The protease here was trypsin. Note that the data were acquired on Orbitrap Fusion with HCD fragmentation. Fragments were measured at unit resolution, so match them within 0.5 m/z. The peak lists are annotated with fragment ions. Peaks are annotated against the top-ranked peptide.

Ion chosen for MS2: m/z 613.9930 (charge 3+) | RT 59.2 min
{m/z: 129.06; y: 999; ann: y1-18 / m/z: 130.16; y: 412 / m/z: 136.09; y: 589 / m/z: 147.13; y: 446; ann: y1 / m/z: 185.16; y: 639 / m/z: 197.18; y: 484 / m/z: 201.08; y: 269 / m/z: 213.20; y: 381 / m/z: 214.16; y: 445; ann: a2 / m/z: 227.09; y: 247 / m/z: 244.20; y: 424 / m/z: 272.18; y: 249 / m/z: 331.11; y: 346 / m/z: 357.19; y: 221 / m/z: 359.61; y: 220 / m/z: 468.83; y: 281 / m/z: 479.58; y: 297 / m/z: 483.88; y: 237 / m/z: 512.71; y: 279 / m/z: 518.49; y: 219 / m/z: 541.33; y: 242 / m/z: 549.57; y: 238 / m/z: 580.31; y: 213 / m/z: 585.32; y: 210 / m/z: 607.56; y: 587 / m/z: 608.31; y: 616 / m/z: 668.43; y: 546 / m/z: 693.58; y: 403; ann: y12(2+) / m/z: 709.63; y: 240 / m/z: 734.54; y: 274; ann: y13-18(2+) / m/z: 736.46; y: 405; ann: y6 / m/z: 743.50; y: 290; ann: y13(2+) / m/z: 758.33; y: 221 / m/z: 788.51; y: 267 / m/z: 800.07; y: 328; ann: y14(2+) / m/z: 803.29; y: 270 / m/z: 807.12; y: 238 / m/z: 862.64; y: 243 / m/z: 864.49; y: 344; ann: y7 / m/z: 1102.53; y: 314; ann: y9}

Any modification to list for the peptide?
No, nothing to report.

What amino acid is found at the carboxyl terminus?
Lysine, written K.

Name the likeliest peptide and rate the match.
QLLVNGLTHQLSEMEK [0.99]

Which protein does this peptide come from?
Ufm1-specific protease 2 (ufsp2, Q3B8N0), residues 163 to 178 (other genes whose proteins hold it: 1).

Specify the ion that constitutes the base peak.
m/z 129.06 is y1-18: the last residue (K), charge 1+ after loss of water.

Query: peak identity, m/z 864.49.
The ion observed at m/z 864.49 is y7. It represents the last 7 residues (QLSEMEK), charge 1+.

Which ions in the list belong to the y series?
y1, y6, y7, y9, y12, y13 and y14.